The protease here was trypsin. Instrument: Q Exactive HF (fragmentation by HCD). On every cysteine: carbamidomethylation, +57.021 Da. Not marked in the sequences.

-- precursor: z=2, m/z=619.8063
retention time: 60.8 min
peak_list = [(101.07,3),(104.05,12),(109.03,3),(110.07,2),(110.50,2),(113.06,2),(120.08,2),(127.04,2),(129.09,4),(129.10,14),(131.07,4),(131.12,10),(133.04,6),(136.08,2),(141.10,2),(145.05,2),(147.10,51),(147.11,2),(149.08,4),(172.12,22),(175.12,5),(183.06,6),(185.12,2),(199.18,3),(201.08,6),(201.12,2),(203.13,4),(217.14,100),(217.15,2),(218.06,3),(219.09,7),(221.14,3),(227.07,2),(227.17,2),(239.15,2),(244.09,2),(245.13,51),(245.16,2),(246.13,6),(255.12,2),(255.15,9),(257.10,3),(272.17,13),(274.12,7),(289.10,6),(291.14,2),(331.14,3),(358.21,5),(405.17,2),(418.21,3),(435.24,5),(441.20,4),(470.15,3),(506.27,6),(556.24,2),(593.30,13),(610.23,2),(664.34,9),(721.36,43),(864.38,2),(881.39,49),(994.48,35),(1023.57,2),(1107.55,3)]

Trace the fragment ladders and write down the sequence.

The precursor appears at m/z 619.8063 with charge 2+; its neutral mass is 1237.598 Da.

We read the y series from the C-terminus, starting from water plus a proton (19.018):
y1 175.12: +156.10 = R
y2 272.17: +97.05 = P
y3 435.24: +163.07 = Y
y4 506.27: +71.03 = A
y5 593.30: +87.03 = S
y6 664.34: +71.04 = A
y7 721.36: +57.02 = G
y8 881.39: +160.03 = C(+57.02)
y9 994.48: +113.09 = L/I
y10 1107.55: +113.07 = L/I
Subtracting the last y ion from MH+: 131.06 = M

The b ions, taken from the N-terminus, build up from a proton (1.007):
b2 245.13: +244.12 = maybe F + P, or L/I + M; order not shown
b3 358.21: +113.08 = L/I

The match is MIICGASAYPR (calculated mass 1237.595 Da). Telling L from I takes more than these masses.

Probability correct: 0.99
Annotation:
217.14  a2
245.13  b2
881.39  y8
721.36  y7
994.48  y9
593.30  y5
272.17  y2
104.05  imm(M)
255.15  y2-NH3
664.34  y6
274.12  int IC
289.10  int CGA
506.27  y4
133.04  imm(C(cam))
435.24  y3
175.12  y1
358.21  b3
441.20  y8++
199.18  int II-CO
1107.55  y10
218.06  int CG
418.21  y3-NH3
331.14  int ICG
136.08  imm(Y)
227.17  int II